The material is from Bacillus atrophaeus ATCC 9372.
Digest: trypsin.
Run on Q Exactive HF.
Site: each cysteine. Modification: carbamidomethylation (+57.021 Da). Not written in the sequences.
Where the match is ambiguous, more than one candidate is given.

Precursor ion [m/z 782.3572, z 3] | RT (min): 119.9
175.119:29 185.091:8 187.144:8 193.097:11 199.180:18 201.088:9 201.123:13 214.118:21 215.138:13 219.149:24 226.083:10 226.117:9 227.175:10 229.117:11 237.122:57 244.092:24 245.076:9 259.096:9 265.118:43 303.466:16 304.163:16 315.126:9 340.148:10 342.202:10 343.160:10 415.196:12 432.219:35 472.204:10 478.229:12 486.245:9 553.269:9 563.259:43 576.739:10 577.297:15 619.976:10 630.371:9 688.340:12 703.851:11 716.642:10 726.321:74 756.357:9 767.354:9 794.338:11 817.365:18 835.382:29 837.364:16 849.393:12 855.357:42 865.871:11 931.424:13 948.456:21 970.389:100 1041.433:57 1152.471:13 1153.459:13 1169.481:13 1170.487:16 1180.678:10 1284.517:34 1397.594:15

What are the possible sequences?
TYVNVEEILDQADEYMQER (confidence 99%)

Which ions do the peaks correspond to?
* 175.119 = y1
* 199.180 = int. IL-CO
* 201.123 = int. VE-CO
* 214.118 = int. VN
* 227.175 = int. IL
* 229.117 = int. VE
* 237.122 = a2
* 244.092 = int. DQ
* 245.076 = int. DE
* 265.118 = b2
* 304.163 = y2
* 342.202 = int. ILD
* 343.160 = int. NVE
* 415.196 = y3-NH3
* 432.219 = y3
* 472.204 = int. NVEE
* 478.229 = b4
* 563.259 = y4
* 576.739 = y9-NH3^2
* 577.297 = b5
* 726.321 = y5
* 817.365 = b7-H2O
* 835.382 = b7
* 837.364 = y6-H2O
* 855.357 = y6
* 948.456 = b8
* 970.389 = y7
* 1041.433 = y8
* 1152.471 = y9-NH3
* 1169.481 = y9
* 1170.487 = y9 13C
* 1284.517 = y10
* 1397.594 = y11

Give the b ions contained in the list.
b2, b4, b5, b7 and b8.

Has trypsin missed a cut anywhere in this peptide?
None present.